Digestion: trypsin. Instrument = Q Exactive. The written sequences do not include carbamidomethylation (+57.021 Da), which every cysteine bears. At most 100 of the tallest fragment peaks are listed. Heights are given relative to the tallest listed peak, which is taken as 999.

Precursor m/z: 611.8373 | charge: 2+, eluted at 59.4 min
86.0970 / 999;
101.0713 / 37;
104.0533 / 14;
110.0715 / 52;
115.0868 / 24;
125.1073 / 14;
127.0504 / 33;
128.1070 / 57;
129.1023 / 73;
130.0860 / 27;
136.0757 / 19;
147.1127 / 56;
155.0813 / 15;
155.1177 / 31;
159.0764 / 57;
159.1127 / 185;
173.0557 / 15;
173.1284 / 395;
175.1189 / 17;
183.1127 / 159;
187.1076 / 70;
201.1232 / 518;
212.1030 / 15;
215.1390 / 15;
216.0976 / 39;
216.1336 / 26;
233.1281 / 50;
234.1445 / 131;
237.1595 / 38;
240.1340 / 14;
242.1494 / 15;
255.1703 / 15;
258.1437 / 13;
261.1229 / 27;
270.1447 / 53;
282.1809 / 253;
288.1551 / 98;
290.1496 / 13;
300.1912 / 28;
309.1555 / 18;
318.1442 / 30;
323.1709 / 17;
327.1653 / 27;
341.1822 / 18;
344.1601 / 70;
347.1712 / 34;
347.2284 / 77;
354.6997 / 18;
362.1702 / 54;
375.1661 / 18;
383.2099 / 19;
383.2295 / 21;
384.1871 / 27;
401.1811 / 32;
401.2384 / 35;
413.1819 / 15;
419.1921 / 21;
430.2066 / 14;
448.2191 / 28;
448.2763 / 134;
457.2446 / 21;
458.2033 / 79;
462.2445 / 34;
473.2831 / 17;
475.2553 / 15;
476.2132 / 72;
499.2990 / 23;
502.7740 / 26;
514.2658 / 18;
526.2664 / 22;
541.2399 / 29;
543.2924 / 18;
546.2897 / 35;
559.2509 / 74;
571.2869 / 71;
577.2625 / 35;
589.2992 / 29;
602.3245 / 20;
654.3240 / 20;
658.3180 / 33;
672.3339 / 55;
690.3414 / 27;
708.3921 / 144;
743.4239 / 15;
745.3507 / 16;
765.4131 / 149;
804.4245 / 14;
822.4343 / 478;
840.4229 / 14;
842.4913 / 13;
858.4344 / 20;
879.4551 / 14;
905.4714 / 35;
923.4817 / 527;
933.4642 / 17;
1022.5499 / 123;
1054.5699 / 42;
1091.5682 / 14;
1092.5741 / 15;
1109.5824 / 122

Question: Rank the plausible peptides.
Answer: ISVTGGPYTISK
Estimated probability: 0.99

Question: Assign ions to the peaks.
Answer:
* 86.0970 = L/I immonium
* 129.1023 = y1-H2O
* 130.0860 = y1-NH3
* 136.0757 = Y immonium
* 147.1127 = y1
* 155.0813 = int(GP)
* 159.0764 = int(TG)
* 159.1127 = int(SV-CO)
* 173.1284 = a2
* 183.1127 = b2-H2O
* 187.1076 = int(SV)
* 201.1232 = b2
* 212.1030 = int(GGP)
* 215.1390 = int(TI)
* 216.0976 = int(TGG)
* 216.1336 = y2-H2O
* 233.1281 = int(PY-CO)
* 234.1445 = y2
* 240.1340 = int(VTG-H2O)
* 258.1437 = int(VTG)
* 261.1229 = int(PY)
* 270.1447 = int(SVT-H2O)
* 282.1809 = b3-H2O
* 288.1551 = int(SVT)
* 300.1912 = b3
* 318.1442 = int(GPY)
* 344.1601 = int(PYT-H2O)
* 347.2284 = y3
* 354.6997 = y6++
* 362.1702 = int(PYT)
* 375.1661 = int(GGPY)
* 383.2099 = y7++
* 383.2295 = b4-H2O
* 401.2384 = b4
* 419.1921 = int(GPYT)
* 448.2763 = y4
* 462.2445 = y9++
* 475.2553 = int(PYTI)
* 502.7740 = y10-H2O++
* 546.2897 = y11-H2O++
* 708.3921 = y6
* 765.4131 = y7
* 804.4245 = y8-H2O
* 822.4343 = y8
* 858.4344 = b9-H2O
* 905.4714 = y9-H2O
* 923.4817 = y9
* 1022.5499 = y10
* 1091.5682 = y11-H2O
* 1092.5741 = y11-H2O 13C
* 1109.5824 = y11

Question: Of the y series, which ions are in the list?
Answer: y1, y2, y3, y4, y6, y7, y8, y9, y10 and y11.

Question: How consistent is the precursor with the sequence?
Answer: The mass error is -0.4 ppm, as the calculated m/z is 611.8375.